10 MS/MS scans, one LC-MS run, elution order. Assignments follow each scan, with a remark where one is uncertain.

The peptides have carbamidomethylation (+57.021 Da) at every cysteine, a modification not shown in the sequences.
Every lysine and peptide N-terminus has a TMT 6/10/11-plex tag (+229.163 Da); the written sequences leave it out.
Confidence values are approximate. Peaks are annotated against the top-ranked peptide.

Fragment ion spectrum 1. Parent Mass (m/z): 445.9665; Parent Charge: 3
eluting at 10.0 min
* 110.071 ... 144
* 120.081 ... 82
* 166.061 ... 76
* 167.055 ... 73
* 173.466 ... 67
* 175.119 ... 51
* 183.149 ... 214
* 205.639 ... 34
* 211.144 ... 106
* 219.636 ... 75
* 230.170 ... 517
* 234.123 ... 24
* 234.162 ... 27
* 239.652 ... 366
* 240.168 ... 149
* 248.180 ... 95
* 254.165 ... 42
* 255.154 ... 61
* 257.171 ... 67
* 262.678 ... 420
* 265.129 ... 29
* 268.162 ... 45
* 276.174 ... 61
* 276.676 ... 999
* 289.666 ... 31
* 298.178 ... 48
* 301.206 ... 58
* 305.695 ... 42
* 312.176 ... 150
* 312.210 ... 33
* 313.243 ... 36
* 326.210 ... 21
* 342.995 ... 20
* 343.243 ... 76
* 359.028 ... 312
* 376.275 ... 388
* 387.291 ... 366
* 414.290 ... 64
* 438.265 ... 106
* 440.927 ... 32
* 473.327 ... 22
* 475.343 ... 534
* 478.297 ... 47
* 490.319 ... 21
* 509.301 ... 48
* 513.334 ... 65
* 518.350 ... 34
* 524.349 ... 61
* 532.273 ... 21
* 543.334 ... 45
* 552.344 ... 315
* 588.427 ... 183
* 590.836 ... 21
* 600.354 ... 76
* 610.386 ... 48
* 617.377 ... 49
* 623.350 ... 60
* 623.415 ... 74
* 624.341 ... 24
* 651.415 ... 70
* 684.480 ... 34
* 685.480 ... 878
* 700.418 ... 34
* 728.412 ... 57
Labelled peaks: no ion series assigned
Candidate: none found

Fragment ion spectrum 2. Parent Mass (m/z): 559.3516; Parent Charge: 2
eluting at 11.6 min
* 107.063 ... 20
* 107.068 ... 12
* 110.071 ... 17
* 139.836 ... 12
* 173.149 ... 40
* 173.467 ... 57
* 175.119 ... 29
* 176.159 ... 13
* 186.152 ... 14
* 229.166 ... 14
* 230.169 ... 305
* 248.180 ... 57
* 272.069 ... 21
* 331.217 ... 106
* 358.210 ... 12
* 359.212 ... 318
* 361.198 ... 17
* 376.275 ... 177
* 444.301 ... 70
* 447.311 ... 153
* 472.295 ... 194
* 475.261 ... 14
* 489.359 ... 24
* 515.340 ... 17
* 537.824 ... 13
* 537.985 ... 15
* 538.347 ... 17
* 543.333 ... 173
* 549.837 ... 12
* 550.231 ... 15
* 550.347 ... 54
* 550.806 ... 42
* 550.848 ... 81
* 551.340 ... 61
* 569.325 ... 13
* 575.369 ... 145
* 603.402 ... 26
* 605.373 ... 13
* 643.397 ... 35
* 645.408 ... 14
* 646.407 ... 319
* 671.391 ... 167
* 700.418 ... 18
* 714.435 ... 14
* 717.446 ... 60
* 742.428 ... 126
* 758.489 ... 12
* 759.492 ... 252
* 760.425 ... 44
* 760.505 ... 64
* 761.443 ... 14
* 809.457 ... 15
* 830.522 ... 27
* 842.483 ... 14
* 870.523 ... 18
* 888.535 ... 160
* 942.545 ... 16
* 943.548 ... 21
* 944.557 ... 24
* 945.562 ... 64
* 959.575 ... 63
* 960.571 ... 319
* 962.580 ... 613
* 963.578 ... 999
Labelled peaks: no ion series assigned
Candidate: no peptide assigned

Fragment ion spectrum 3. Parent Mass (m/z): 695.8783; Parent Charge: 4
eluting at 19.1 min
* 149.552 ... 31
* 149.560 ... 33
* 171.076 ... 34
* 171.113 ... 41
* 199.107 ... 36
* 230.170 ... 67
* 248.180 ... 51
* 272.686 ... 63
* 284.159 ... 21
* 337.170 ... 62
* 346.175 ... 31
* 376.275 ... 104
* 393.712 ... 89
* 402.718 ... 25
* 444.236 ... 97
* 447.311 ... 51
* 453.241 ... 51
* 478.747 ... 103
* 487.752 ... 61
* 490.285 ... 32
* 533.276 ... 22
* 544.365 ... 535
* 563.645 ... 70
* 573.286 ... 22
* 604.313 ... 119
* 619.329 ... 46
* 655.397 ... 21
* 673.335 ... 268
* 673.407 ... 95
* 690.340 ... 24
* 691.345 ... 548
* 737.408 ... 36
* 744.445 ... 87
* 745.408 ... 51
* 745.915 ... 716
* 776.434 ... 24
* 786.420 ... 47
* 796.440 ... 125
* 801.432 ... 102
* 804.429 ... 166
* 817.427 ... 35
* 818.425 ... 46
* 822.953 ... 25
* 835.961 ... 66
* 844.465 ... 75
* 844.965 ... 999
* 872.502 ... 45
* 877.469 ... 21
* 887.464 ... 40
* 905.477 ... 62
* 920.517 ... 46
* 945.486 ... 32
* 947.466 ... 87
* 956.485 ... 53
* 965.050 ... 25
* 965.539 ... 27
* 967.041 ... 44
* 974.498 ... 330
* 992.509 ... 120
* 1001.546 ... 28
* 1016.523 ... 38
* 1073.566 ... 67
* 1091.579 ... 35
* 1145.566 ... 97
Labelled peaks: no ion series assigned
Candidate: no confident match

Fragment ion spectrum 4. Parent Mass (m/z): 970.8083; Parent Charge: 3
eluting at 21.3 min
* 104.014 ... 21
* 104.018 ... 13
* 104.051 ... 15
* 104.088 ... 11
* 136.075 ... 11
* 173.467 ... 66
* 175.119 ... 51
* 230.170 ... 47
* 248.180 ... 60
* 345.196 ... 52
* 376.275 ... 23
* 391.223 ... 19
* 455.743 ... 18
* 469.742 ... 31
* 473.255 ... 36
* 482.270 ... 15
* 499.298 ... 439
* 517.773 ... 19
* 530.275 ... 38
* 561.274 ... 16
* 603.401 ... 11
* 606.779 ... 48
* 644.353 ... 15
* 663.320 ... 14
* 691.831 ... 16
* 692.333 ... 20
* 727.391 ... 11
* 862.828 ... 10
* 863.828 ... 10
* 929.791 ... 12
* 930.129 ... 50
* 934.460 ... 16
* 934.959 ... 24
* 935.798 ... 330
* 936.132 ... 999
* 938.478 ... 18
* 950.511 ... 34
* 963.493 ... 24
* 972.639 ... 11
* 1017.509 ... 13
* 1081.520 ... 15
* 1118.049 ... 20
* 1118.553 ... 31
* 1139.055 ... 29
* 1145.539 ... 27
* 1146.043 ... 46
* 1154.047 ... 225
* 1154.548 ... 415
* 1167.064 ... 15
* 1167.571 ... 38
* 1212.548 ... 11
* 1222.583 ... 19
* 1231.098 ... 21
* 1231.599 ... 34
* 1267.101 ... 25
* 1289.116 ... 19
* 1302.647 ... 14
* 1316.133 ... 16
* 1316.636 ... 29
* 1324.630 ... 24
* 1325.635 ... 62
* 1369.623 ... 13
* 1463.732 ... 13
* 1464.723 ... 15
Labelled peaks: no ion series assigned
Candidate: no reliable match

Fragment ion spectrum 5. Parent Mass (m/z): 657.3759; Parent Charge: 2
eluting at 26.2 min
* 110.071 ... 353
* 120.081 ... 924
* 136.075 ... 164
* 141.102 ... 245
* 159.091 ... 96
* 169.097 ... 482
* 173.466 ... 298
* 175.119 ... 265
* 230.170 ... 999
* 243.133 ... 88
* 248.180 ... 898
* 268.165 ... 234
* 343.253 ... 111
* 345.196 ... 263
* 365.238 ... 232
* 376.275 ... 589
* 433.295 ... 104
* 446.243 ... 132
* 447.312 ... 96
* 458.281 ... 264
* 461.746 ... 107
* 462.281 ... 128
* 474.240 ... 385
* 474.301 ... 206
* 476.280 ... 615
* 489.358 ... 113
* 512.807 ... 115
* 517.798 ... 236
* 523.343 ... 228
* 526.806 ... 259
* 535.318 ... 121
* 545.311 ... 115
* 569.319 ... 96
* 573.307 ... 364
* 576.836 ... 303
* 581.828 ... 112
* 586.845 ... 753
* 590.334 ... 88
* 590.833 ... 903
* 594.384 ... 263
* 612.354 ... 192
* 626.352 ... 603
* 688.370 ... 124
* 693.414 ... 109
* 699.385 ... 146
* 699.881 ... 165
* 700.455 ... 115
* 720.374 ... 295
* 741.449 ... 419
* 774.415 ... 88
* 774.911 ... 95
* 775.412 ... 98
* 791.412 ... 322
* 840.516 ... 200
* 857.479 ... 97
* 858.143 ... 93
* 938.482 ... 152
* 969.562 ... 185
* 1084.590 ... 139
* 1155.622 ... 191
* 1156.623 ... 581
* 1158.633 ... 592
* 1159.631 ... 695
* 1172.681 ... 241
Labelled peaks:
- 376.275: y1
- 523.343: y2
- 741.449: y4
- 969.562: y6
- 345.196: b1
- 458.281: b2
- 573.307: b3
- 791.412: b5
- 938.482: b6
- 476.280: y6-H2O²⁺
- 545.311: a3
- 120.081: imm. F
- 230.170: intact tag
Candidate: DLDAFFK - 30%; else DLADFFK - 10%

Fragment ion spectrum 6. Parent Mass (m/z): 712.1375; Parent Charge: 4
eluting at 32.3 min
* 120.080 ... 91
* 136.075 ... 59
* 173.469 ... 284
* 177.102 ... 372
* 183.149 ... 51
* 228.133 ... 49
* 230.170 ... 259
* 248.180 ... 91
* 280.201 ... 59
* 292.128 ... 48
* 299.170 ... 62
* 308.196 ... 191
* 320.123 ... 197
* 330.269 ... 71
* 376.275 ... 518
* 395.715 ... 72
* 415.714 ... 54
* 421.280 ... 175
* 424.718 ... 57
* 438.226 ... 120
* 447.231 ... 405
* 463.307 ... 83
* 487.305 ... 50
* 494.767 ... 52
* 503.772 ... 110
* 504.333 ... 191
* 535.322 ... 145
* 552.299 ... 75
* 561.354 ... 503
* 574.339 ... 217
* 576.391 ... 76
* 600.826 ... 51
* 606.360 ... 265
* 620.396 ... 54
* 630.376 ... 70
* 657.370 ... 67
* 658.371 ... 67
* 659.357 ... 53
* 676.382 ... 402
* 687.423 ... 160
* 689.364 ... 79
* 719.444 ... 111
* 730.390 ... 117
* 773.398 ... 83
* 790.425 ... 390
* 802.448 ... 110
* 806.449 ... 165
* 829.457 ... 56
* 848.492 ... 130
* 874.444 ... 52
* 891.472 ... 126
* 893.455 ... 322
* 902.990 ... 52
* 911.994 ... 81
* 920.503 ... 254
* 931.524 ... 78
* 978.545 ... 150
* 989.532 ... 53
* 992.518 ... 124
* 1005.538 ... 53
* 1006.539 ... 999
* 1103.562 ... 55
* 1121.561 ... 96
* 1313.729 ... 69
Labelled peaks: no ion series assigned
Candidate: unknown

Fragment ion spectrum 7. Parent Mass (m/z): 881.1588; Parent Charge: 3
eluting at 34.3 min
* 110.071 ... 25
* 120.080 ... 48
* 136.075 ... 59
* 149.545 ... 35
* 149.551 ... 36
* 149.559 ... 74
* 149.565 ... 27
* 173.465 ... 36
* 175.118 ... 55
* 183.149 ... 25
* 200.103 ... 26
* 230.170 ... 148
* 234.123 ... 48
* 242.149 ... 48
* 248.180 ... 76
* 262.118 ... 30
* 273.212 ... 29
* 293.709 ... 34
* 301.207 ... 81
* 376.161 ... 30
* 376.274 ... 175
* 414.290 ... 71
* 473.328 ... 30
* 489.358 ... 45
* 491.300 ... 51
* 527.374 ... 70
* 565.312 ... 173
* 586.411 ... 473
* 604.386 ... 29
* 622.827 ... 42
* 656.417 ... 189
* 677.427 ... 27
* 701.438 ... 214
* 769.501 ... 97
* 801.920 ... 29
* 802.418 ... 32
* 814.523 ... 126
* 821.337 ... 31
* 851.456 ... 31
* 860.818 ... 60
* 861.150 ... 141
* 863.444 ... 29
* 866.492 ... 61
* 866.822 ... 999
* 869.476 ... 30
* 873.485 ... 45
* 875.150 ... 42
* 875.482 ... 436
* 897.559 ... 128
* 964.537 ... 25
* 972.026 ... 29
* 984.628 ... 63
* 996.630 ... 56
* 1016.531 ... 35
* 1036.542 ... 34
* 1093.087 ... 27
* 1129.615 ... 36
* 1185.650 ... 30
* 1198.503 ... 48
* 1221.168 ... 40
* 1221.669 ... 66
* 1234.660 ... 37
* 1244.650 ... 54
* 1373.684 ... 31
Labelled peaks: no ion series assigned
Candidate: unassigned

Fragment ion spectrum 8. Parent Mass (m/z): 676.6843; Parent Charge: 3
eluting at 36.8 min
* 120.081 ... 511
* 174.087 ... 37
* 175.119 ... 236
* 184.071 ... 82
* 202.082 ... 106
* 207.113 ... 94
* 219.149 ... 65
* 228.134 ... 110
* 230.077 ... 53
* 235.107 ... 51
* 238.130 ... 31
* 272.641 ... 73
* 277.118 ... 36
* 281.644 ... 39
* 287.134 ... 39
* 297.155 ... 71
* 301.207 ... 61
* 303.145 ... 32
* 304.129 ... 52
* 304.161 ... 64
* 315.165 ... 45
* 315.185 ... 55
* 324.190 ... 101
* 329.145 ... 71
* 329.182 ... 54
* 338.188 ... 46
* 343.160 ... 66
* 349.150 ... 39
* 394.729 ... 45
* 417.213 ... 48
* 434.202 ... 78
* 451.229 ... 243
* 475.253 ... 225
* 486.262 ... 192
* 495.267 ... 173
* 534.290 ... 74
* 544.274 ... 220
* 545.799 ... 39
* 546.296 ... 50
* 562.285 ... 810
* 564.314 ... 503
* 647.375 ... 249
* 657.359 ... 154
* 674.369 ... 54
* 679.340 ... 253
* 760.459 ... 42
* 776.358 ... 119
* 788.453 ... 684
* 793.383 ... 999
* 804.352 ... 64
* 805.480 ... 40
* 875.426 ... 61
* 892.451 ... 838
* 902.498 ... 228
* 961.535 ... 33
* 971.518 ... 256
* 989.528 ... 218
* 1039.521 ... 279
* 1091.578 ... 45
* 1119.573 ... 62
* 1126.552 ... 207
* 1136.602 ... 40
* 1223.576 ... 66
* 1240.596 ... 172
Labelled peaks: no ion series assigned
Candidate: unidentified

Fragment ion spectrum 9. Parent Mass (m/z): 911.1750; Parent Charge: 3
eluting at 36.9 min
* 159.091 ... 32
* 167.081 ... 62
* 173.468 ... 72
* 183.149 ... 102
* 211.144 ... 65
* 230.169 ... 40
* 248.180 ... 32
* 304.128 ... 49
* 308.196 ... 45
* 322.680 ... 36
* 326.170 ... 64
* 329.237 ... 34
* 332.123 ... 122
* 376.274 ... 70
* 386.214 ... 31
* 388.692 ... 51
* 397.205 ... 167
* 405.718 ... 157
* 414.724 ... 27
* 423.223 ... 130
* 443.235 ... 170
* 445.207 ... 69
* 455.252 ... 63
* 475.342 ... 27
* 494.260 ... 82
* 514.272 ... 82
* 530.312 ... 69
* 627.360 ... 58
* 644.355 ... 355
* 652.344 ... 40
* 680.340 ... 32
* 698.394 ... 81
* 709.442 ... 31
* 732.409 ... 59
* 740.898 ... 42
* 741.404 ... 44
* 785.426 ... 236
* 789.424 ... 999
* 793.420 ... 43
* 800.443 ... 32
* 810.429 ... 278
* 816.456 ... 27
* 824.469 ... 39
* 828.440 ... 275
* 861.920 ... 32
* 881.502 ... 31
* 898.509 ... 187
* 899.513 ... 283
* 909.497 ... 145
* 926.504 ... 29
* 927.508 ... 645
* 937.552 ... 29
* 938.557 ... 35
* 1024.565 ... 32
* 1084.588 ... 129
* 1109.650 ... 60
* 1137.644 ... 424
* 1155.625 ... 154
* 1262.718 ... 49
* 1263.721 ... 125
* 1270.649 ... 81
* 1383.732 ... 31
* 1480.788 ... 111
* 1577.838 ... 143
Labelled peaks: no ion series assigned
Candidate: none found

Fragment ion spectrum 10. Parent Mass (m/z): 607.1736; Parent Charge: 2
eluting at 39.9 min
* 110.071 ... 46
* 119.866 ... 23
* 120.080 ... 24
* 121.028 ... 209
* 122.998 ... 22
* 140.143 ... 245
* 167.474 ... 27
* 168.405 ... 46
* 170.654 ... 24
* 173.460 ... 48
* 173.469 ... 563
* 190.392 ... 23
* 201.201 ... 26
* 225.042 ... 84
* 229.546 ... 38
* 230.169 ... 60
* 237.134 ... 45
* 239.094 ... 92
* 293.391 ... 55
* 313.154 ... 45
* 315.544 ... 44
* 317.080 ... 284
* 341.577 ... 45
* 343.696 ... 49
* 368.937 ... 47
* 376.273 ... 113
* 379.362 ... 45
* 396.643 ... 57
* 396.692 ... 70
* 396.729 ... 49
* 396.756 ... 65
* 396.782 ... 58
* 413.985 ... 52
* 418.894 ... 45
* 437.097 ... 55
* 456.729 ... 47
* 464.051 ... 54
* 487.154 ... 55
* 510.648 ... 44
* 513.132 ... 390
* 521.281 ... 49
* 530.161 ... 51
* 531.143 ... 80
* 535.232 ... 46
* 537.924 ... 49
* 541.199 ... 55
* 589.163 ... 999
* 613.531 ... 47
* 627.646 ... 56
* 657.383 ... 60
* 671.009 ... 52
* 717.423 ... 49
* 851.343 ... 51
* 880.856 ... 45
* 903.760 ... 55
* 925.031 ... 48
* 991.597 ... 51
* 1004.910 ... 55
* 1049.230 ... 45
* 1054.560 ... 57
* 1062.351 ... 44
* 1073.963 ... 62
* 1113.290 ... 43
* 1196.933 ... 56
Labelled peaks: no ion series assigned
Candidate: unknown

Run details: The biological source of the sample is Thermochaetoides thermophila. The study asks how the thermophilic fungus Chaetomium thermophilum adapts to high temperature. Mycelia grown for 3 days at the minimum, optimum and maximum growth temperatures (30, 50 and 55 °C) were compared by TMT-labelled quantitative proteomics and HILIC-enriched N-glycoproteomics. Recorded for this sample: strain: CGMCC 3.17990; material: mycelium; medium: CCM medium; time: 3 days growth; temperature: 30, 50 and 55 °C mixed in one TMT set; fraction: 18. Digestion of the proteins employed trypsin. Instrument and fragmentation method: Q Exactive Plus, HCD.